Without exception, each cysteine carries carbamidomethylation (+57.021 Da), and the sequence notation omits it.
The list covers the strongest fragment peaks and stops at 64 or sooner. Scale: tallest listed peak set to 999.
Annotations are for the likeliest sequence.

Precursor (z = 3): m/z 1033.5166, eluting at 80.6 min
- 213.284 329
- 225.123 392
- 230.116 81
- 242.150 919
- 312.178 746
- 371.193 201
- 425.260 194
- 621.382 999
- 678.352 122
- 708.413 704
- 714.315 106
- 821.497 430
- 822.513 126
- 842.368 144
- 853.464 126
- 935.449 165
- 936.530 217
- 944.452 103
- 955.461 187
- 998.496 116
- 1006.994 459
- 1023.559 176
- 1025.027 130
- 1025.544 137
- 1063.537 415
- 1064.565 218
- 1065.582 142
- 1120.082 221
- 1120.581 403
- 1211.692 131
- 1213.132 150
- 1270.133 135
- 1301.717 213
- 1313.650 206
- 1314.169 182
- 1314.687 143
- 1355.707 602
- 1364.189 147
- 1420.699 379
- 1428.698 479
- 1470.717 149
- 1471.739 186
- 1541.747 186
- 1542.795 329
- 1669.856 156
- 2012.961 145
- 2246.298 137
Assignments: 621.382 y(5), 242.150 b(2), 312.178 y(2), 708.413 y(6), 1355.707 y(12), 1428.698 b(12), 1006.994 y(18)^2+, 821.497 y(7), 1063.537 y(19)^2+, 1120.581 y(20)^2+ isotope, 225.123 b(2)-NH3, 1120.082 y(20)^2+, 1064.565 y(9), 936.530 y(8), 1313.650 y(23)^2+, 371.193 b(3), 425.260 y(3), 955.461 b(8)-NH3, 1541.747 y(14), 1669.856 y(15), 1213.132 y(21)^2+, 1470.717 y(13), 1364.189 y(24)^2+, 2012.961 y(18), 842.368 b(7)-NH3, 1270.133 y(22)^2+, 678.352 y(12)^2+, 998.496 y(18)-NH3^2+
Proposed peptide: LQETSNWLLSQQQADGSFQDLSPVIHR with an M+1 precursor
Assignment confidence: probable, 90%
Alternatives: none
Matched intensity: 74%
Cleavages seen: 19 of 26
From protein: Complement C4-B (C4B, P0C0L5)
Measured neutral mass: 3097.528 Da (M+1 peak)
Residues the ladder does not order: L1-Q2, S10-Q12, G16-F18, P23-V24, H26-R27

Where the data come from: The material is from Homo sapiens. Recorded for this sample: material: lung tissue; clinical group: adjacent non-malignant lung tissue; method: nanoLC-MS/MS, Q Exactive Plus, data-dependent, label-free. Proteins were subjected to digestion with trypsin. MS2 fragmentation method: HCD.